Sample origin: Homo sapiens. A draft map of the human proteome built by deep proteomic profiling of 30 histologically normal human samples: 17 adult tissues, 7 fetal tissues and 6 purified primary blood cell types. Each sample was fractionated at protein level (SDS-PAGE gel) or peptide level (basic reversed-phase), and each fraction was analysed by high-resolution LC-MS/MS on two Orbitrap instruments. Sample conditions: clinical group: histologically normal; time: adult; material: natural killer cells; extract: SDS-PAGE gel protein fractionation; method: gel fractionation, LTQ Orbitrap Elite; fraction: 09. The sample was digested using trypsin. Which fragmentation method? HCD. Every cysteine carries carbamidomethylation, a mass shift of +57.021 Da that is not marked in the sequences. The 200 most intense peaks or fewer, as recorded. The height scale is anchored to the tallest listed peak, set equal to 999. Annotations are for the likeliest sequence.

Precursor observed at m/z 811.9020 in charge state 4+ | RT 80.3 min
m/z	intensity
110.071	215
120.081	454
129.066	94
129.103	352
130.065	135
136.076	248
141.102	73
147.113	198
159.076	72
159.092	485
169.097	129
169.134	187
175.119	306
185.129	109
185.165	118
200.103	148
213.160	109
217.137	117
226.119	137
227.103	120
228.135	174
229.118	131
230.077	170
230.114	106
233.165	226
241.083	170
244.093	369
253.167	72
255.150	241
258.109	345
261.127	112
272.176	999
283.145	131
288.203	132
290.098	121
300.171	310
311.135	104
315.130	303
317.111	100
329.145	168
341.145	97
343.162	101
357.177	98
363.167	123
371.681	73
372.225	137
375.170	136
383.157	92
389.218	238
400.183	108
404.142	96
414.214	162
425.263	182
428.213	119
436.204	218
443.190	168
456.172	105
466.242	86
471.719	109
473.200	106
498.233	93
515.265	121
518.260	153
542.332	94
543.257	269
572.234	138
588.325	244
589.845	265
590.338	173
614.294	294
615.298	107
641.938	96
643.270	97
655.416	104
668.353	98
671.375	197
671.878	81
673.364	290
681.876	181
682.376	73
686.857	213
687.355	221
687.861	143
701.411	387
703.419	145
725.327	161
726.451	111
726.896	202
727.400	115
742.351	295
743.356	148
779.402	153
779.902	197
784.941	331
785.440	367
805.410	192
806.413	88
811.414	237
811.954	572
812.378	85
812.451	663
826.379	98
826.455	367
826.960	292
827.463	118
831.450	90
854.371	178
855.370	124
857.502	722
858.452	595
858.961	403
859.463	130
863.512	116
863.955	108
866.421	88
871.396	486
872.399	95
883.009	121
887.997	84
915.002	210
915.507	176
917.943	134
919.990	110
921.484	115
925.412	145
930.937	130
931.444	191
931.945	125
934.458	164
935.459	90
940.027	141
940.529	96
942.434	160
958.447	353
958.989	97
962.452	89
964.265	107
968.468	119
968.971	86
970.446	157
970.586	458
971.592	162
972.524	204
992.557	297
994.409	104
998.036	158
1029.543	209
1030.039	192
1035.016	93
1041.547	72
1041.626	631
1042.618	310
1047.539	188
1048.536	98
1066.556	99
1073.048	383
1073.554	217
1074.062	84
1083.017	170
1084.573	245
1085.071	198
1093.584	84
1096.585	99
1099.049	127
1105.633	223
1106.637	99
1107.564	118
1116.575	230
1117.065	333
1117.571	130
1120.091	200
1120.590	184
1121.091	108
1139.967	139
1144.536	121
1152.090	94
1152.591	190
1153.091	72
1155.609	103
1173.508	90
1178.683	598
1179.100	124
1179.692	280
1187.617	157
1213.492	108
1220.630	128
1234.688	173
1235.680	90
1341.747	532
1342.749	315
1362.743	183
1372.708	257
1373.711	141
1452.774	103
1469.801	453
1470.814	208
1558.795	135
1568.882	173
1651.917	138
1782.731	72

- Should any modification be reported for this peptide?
  Yes, the peptide bears oxidation on M15.

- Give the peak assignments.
  immonium H (110.071), immonium Y (136.076), internal AS (159.076), immonium W (159.092), y(1) (175.119), internal AL (185.129), internal VL-28 (185.165), internal AQ (200.103), internal VL (213.160), internal IN (228.135), internal DN (230.077), internal AAS (230.114), internal NE (244.093), internal QE (258.109), internal IM[Oxidation] (261.127), a(2) (272.176), y(2) (288.203), internal SSD (290.098), b(2) (300.171), internal EAQ-18 (311.135), internal NEA (315.130), internal SDN (317.111), internal EAQ (329.145), internal DNI (343.162), internal INE (357.177), internal NIM[Oxidation] (375.170), internal AQEA (400.183), internal SSDN (404.142), b(3) (414.214), y(3) (425.263), internal INEA (428.213), internal NEAQ (443.190), a(4) (515.265), b(4) (543.257), y(4) (588.325), y(10)^2 (589.845), b(5) (614.294), b(5) 13C (615.298), y(11)^2 (671.375), y(11)^2 13C (671.878), y(5) (701.411), b(6)-17 (725.327), y(12)-17^2 (726.896), y(12)-17^2 13C (727.400), b(6) (742.351), b(6) 13C (743.356), y(13)^2 (784.941), y(13)^2 13C (785.440), y(14)-64^2 (826.455), y(14)-64^2 13C (826.960), y(14)-64^2 13C2 (827.463), b(7)-17 (854.371), b(7)-17 13C (855.370), y(7) (857.502), y(14)^2 (858.452), y(14)^2 13C (858.961), y(14)^2 13C2 (859.463), b(7) (871.396), b(7) 13C (872.399), y(15)^2 (915.002), y(15)^2 13C (915.507), b(8)-17 (925.412), b(8) (942.434), y(8) (970.586), y(8) 13C (971.592), y(17)^2 (1029.543), y(17)^2 13C (1030.039), y(9) (1041.626), y(18)^2 (1073.048), y(18)^2 13C (1073.554), y(18)^2 13C2 (1074.062), y(19)-64^2 (1084.573), y(19)-64^2 13C (1085.071), y(19)-18^2 (1107.564), y(19)^2 (1116.575), y(20)-64^2 (1120.091), y(20)-64^2 13C (1120.590), y(20)-64^2 13C2 (1121.091), y(20)^2 (1152.090), y(20)^2 13C (1152.591), y(20)^2 13C2 (1153.091), y(21)-64^2 (1155.609), y(10) (1178.683), y(21)-17^2 (1179.100), y(10) 13C (1179.692), y(21)^2 (1187.617), y(11) (1341.747), y(11) 13C (1342.749), y(12)-17 (1452.774), y(12) (1469.801), y(12) 13C (1470.814), y(13) (1568.882), y(14)-64 (1651.917)

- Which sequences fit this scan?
  WINEAQEAASSDNIM[Oxidation]VQYHALGVLYHLR
Est. probability: 0.99
Other candidates: none found

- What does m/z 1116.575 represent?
  The annotation at m/z 1116.575 is y(19)^2, which stands for the last 19 residues (SSDNIMVQYHALGVLYHLR), charge 2+.

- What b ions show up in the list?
  b2, b3, b4, b5, b6, b7 and b8.